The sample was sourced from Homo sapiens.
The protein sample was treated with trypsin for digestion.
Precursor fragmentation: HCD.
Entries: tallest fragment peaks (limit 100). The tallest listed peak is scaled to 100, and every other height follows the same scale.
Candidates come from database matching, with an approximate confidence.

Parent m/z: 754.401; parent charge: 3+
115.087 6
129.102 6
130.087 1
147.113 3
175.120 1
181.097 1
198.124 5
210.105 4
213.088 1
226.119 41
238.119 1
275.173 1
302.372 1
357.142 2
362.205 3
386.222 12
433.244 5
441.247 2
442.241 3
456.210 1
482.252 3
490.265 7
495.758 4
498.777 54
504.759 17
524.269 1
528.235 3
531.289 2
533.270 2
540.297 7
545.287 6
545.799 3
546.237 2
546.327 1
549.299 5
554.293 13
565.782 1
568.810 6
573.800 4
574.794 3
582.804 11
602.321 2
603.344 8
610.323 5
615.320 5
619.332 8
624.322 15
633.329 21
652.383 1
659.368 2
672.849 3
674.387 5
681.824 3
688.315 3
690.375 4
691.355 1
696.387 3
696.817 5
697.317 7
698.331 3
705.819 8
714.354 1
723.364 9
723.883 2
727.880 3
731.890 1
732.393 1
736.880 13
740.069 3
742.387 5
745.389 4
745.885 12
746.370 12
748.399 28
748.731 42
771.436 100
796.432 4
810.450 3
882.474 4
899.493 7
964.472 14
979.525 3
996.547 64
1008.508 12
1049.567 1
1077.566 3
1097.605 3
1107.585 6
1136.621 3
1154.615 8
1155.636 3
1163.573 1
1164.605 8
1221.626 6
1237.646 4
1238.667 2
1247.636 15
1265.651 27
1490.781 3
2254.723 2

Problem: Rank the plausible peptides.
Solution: (+42.01)-DKRPLSGPDVGTPQPAGLASGAK (confident)

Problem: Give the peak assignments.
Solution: 129.10: y1-H2O; 130.09: y1-NH3; 147.11: y1; 198.12: int(PQ-CO); 213.09: int(PD); 226.12: int(PQ); 275.17: y3; 357.14: int(SGPD); 362.21: y4; 386.22: y9++; 433.24: y5; 441.25: y10-H2O++; 442.24: b3; 490.27: y11-NH3++; 495.76: b9-H2O++; 498.78: y11++; 504.76: b9++; 540.30: y12-H2O++; 545.29: b10-H2O++; 546.33: y6; 549.30: y12++; 554.29: b10++; 568.81: y13-H2O++; 573.80: b11-H2O++; 582.80: b11++; 603.34: y7; 624.32: b12-H2O++; 633.33: b12++; 652.38: b5; 672.85: b13-H2O++; 674.39: y8; 736.88: b14-H2O++; 745.89: b14++; 748.40: p-H2O+++; 748.73: p-NH3+++; 771.44: y9; 796.43: b7; 882.47: y10-NH3; 899.49: y10; 979.53: y11-NH3; 996.55: y11; 1008.51: b9; 1097.61: y12; 1107.59: b10; 1136.62: y13-H2O; 1154.62: y13; 1164.61: b11; 1247.64: b12-H2O; 1265.65: b12; 1490.78: b14

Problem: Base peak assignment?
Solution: The peak at m/z 771.436 is y9: the last 9 residues (PAGLASGAK), charge 1+.

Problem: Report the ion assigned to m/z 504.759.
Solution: The peak at m/z 504.759 comes from b9++, that is, the first 9 residues (DKRPLSGPD), charge 2+.

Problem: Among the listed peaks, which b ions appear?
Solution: b3, b5, b7, b9, b10, b11, b12 and b14.

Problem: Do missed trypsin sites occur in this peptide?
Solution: 1 left uncut: after K2.